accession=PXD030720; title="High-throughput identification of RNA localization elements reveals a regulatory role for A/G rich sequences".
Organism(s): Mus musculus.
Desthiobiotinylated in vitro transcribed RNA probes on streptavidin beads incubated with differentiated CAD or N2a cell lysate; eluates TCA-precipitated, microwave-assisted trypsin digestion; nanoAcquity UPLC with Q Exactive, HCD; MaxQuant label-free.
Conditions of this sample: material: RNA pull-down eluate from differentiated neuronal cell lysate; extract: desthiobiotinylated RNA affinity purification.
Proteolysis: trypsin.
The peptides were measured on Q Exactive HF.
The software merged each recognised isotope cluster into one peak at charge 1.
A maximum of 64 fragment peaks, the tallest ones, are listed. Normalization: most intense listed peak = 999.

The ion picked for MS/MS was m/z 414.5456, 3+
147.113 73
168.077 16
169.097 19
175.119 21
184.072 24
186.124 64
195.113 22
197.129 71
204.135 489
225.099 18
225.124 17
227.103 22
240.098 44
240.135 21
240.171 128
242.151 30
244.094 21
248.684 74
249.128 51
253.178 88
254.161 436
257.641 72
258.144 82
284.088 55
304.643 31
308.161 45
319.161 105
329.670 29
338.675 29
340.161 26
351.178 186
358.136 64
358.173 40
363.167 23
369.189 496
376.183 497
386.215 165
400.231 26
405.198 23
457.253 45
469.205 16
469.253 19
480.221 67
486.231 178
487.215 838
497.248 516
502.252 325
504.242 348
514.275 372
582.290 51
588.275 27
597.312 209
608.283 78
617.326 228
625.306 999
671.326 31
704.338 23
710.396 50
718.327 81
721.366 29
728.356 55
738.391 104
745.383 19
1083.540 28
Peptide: RPDQQLQGDGK (confident)
PTMs: none | Formula: C50H84N18O19 | Precursor mass error: -0.8 ppm | Bonds covered: 9 of 10 | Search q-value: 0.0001 | Protein: SERPINE1 mRNA-binding protein 1 (Serbp1, Q9CY58) | Protein positions: 112-122 | Organism: Mus musculus | Order taken from the database: R1-P2
Assignments:
625.306 b(5)+
487.215 y(5)-NH3+
497.248 b(4)+
376.183 y(4)+
369.189 b(3)+
204.135 y(2)+
254.161 b(2)+
504.242 y(5)+
617.326 y(6)+
597.312 a(5)+
351.178 b(3)-H2O+
486.231 y(5)-H2O+
319.161 y(3)+
738.391 b(6)+
608.283 b(5)-NH3+
147.113 y(1)+
480.221 b(4)-NH3+
186.124 y(2)-H2O+
358.136 int(QGDG)
728.356 y(7)-NH3+
249.128 b(4)++
582.290 int(PDQQL)
710.396 a(6)+
358.173 y(4)-H2O+
304.643 b(5)-NH3++
242.151 int(QL)
721.366 b(6)-NH3+
244.094 int(DQ)
745.383 y(7)+
469.253 a(4)+
469.205 int(PDQQ)